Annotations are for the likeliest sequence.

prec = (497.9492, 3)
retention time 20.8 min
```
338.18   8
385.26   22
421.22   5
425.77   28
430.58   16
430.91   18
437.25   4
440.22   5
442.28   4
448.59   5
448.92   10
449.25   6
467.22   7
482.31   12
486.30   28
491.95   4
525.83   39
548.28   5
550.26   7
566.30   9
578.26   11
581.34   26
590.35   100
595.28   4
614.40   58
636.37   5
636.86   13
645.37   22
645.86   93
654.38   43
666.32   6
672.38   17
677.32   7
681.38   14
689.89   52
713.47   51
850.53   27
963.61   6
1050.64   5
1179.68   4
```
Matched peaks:
385.26 → y3
486.30 → y4
614.40 → y5
713.47 → y6
850.53 → y7
425.77 → y7++
963.61 → y8
482.31 → y8++
1050.64 → y9
525.83 → y9++
1179.68 → y10
590.35 → y10++
654.38 → y11++
689.89 → y12++
581.34 → y10-H2O++
645.37 → y11-H2O++
645.86 → y11-NH3++
681.38 → y12-NH3++
491.95 → p-H2O+++
338.18 → SLH internal
437.25 → SLHV internal
467.22 → ESLH internal
Candidates:
1) [Acetyl]-AAQESLHVKTPLR (99%)
Precursor error: +3.5 ppm | Matched intensity: 81% | Bond coverage: 10 of 12 | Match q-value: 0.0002 | Source protein: L-serine dehydratase/L-threonine deaminase (Sds, Q8VBT2) | Residues: 2-14 | Neutral mass: 1490.826 Da | Stretches of unproven order: P11-R13

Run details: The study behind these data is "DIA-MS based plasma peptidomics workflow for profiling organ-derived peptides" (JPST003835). The sample was obtained from Mus musculus. Sample details: material: liver; extract: endogenous peptide extract. The experiment did not involve protease digestion of the sample. Mass spectrometer used: timsTOF HT.